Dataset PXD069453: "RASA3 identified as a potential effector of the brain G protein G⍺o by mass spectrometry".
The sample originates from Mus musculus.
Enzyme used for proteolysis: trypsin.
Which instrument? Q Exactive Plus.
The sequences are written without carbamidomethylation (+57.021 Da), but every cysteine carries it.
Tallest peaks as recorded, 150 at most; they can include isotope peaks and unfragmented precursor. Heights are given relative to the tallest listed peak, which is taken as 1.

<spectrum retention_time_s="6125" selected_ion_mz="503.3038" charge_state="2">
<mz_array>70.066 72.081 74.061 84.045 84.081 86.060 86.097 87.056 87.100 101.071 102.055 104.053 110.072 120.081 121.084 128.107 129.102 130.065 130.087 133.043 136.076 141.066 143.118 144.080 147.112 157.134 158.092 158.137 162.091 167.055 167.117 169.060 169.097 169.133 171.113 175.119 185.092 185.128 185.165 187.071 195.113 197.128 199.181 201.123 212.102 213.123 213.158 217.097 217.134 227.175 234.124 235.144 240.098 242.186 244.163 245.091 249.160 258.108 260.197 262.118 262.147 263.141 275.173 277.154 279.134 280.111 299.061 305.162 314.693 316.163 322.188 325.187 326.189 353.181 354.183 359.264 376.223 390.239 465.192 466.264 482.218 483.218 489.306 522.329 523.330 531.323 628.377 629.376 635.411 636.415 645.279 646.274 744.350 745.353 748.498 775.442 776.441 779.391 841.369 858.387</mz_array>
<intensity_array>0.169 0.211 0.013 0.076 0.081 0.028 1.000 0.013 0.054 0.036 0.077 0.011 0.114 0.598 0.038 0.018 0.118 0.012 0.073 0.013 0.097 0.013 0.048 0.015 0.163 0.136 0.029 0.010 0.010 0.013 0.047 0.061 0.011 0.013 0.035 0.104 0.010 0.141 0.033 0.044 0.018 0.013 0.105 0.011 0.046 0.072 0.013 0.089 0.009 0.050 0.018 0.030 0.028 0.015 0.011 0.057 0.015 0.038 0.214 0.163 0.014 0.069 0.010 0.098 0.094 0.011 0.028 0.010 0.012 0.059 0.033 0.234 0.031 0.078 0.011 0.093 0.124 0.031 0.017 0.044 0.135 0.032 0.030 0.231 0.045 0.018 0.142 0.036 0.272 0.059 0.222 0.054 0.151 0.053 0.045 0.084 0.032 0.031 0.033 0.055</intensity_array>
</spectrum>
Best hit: EGAIIYVIK [0.99]
Modified residues: none | Elemental formula: C48H80N10O13 | Calculated monoisotopic mass: 1004.5906 Da | Error: +2.4 ppm | Bond coverage: 7 of 8 | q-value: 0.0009 | Neutral mass: 1004.593 Da | Residues whose order the peaks leave open: E1-G2
Labelled peaks: 147.112 y1, 260.197 y2, 359.264 y3, 522.329 y4, 635.411 y5, 748.498 y6, 187.071 b2, 258.108 b3, 129.102 y1-H2O, 130.087 y1-NH3, 242.186 y2-H2O, 169.060 b2-H2O, 240.098 b3-H2O, 353.181 b4-H2O, 466.264 b5-H2O, 102.055 a1, 376.223 internal IYV, 390.239 internal IIY, 489.306 internal IIYV, 72.081 Imm-V, 84.045 Imm-E-H2O, 84.081 Imm-K-NH3, 86.097 Imm-L/I, 136.076 Imm-Y, 87.100 Imm-L/I isotope, 354.183 b4-H2O isotope, 523.330 y4 isotope, 636.415 y5 isotope